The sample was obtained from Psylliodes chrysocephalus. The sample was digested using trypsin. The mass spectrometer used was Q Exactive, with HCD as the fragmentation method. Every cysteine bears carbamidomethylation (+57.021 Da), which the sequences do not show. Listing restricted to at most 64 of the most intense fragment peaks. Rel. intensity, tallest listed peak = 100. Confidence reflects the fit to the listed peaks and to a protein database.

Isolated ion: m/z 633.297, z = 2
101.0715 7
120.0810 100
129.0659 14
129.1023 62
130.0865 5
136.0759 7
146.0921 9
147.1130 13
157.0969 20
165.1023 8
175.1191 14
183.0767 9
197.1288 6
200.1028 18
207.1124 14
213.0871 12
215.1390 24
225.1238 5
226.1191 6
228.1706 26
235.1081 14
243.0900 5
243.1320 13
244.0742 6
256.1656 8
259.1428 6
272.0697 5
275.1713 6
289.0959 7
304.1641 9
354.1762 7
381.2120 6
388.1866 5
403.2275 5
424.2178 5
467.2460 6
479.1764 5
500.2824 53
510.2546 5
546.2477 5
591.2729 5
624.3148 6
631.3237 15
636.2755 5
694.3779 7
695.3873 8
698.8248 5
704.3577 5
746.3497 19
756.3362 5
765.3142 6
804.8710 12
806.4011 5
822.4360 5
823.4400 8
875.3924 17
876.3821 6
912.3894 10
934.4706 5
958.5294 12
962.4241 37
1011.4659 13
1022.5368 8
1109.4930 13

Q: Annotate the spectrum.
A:
  147.1130 y1
  275.1713 y2
  403.2275 y4
  500.2824 y5
  631.3237 y6
  746.3497 y7
  875.3924 y8
  962.4241 y9
  1109.4930 y10
  157.0969 b2
  304.1641 b3
  130.0865 y1-NH3
  546.2477 y10-H2O^2+
  129.1023 a2
  129.0659 internal GA
  200.1028 internal AQ
  207.1124 internal FS-CO
  226.1191 internal PGA
  235.1081 internal FS
  354.1762 internal PGAQ
  479.1764 internal FSED
  101.0715 imm. Q
  120.0810 imm. F

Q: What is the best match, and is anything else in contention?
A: GVFSEDMPGAQK (99%)
Probably co-isolated: ELAQQAIEYAK/2 at m/z 632.33, with b2 243.1320, y3 381.2120, y4 510.2546, y6 694.3779, y7 822.4360